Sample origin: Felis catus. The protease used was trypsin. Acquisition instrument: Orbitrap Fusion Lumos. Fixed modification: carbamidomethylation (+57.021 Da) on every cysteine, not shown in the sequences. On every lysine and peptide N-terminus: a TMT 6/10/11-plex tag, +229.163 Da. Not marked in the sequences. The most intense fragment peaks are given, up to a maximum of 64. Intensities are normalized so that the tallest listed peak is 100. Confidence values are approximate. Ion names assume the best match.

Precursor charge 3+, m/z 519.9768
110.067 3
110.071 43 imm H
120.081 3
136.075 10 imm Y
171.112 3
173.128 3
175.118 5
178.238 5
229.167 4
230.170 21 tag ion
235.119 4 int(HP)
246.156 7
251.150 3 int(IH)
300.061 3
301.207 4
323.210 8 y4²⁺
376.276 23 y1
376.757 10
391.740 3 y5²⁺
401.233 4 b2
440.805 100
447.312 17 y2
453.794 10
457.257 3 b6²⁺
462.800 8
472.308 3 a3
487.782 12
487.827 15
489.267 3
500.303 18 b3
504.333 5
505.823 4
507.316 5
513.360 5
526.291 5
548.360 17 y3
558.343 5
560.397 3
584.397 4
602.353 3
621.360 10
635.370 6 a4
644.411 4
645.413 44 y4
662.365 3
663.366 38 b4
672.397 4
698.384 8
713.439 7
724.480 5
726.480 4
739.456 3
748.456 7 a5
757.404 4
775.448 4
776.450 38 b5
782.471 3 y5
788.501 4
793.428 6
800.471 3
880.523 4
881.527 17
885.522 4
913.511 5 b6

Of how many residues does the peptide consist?
10 amino acid residues.

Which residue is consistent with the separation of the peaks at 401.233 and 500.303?
The separation is 99.070, consistent with valine (V) at residue mass 99.068.

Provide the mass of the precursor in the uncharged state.
1556.909 Da = 3 × (m/z − 1.00728).

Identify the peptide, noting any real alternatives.
GNVYIHPTAK (confidence 0.99)

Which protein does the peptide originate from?
GDP-mannose pyrophosphorylase A (GMPPA, A0ABI7ZGH5), residues 339 to 348.